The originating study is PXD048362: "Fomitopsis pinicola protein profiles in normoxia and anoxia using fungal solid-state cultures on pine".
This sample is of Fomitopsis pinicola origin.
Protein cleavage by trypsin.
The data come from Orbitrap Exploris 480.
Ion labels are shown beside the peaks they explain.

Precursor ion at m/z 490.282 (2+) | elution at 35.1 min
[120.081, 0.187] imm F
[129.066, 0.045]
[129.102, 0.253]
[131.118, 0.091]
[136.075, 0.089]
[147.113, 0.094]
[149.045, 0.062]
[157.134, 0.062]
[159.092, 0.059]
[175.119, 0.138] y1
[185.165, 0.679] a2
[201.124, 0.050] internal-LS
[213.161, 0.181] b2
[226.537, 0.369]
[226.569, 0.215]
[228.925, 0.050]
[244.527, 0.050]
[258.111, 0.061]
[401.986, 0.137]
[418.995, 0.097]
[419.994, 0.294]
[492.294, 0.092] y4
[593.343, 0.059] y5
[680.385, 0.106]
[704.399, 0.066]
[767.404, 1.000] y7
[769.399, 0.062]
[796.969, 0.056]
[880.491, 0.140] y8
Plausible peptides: {"VLSSTFVAR": 0.99}
Modifications: none
Formula: C44H74N12O13
Calculated monoisotopic mass: 978.5498 Da
Protein: NAD-binding protein (FOMPIDRAFT_73828, S8DN14)
Protein positions: 157-165